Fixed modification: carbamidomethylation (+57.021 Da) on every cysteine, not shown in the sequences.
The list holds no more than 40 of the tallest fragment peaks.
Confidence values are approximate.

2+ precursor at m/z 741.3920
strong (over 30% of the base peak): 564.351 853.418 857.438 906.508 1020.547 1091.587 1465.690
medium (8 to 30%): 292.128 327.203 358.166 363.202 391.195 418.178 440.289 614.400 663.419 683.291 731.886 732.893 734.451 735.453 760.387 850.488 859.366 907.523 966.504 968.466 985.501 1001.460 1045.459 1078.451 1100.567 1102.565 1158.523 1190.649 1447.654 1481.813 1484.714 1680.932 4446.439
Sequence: YGAVANGDAVLYLR
Confidence: confident
Mods: none
Calculated mass: 1480.7674 Da
Error: +1.4 ppm
Explained intensity: 43%
Bond coverage: 7 of 13
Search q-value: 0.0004
Measured neutral mass: 1480.769 Da
Residues whose order the peaks leave open: Y1-A3, G7-D8, L11-R14
Matched peaks: b3+ at 292.128; a4+ at 363.202; b4+ at 391.195; y4+ at 564.351; y5+ at 663.419; y6+ at 734.451; y8+ at 906.508; y9+ at 1020.547; y10+ at 1091.587; y11+ at 1190.649

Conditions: Sample source (organism): Adineta vaga. Digested with trypsin. Analysis was carried out on timsTOF Pro.